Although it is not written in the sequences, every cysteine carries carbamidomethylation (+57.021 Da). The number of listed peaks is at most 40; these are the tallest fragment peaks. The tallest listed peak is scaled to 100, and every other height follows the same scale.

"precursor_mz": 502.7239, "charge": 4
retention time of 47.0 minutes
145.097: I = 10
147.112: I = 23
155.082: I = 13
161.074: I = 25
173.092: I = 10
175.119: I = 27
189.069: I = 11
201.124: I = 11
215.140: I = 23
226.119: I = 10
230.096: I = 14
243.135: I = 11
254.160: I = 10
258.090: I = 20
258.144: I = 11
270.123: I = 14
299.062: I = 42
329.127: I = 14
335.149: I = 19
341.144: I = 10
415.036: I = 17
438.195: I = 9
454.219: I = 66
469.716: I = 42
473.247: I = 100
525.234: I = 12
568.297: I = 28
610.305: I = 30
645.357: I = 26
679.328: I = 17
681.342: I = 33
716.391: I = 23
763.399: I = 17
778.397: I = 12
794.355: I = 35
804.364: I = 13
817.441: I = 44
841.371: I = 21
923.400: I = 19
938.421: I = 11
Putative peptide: EWRPQDEEPCAHPNSR 90%
Molecular formula: C83H122N28O29S
Error: +0.6 ppm
Explained intensity: 58%
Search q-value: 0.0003
Protein match: Phosphoenolpyruvate carboxykinase, cytosolic [GTP] (Pck1, P07379)
Position in protein: 390-405
Precursor neutral mass: 2006.866 Da
Order taken from the database: E1-E8, P13-S15
Peaks accounted for:
145.097: I = 10 unassigned
147.112: I = 23 unassigned
155.082: I = 13 unassigned
161.074: I = 25 unassigned
173.092: I = 10 unassigned
175.119: I = 27 y1+
189.069: I = 11 unassigned
201.124: I = 11 unassigned
215.140: I = 23 unassigned
226.119: I = 10 internal PQ
230.096: I = 14 internal PC-CO
243.135: I = 11 unassigned
254.160: I = 10 internal RP
258.090: I = 20 internal PC
258.144: I = 11 unassigned
270.123: I = 14 unassigned
299.062: I = 42 unassigned
329.127: I = 14 internal PCA
335.149: I = 19 unassigned
341.144: I = 10 internal PQD
415.036: I = 17 unassigned
438.195: I = 9 unassigned
454.219: I = 66 b3-H2O+
469.716: I = 42 y8++
473.247: I = 100 y4+
525.234: I = 12 y9-H2O++
568.297: I = 28 internal WRPQ
610.305: I = 30 y5+
645.357: I = 26 unassigned
679.328: I = 17 b5-H2O+
681.342: I = 33 y6+
716.391: I = 23 unassigned
763.399: I = 17 unassigned
778.397: I = 12 unassigned
794.355: I = 35 b6-H2O+
804.364: I = 13 unassigned
817.441: I = 44 unassigned
841.371: I = 21 y7+
923.400: I = 19 b7-H2O+
938.421: I = 11 y8+

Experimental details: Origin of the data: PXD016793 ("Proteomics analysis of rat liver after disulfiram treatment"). The material is from Rattus norvegicus. Recorded for this sample: strain: Sprague-Dawley; material: liver; treatment: disulfiram; dose: 100 mg/kg body weight; medium: standard diet; time: 12 weeks. Cleaved with trypsin. Setup: Q Exactive, HCD.